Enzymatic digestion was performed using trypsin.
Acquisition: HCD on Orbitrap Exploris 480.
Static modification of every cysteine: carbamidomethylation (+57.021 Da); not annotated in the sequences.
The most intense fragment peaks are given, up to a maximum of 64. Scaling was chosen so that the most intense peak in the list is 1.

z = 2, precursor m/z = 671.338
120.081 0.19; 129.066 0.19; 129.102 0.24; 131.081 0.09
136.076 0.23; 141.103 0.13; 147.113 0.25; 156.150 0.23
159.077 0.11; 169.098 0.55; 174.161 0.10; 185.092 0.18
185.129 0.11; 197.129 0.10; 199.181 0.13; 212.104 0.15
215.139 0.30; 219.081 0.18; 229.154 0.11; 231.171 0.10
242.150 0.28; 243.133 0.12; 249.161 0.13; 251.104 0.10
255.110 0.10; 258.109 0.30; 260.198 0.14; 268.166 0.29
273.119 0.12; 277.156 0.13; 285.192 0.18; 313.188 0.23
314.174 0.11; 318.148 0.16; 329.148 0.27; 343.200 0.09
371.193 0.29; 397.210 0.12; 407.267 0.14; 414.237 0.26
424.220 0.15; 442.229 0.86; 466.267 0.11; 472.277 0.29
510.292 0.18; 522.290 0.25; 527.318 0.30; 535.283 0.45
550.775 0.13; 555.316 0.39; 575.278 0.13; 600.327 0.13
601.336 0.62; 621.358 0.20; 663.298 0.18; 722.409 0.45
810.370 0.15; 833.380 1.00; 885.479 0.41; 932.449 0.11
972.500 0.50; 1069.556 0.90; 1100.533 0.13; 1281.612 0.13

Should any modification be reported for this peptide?
No modification to report.

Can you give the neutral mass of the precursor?
(m/z − 1.00728) × 2 = 1340.661 Da.

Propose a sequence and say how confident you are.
{"ASNPSYTVDFIK": "very strong"}

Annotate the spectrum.
147.113 y1
260.198 y2
407.267 y3
522.290 y4
621.358 y5
722.409 y6
885.479 y7
972.500 y8
1069.556 y9
535.283 y9^2+
159.077 b2
273.119 b3
129.102 y1-18
255.110 b3-18
131.081 a2
663.298 int(PSYTVD)
120.081 immonium F
136.076 immonium Y

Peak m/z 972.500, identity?
m/z 972.500 is identified as y8, representing the last 8 residues (SYTVDFIK), charge 1+.

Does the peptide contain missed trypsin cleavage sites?
No missed sites.

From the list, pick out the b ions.
b2 and b3.

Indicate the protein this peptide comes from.
Lysosomal alpha-glucosidase isoform X1 (gaa2, A0A8M3AXU8), residues 236 to 247.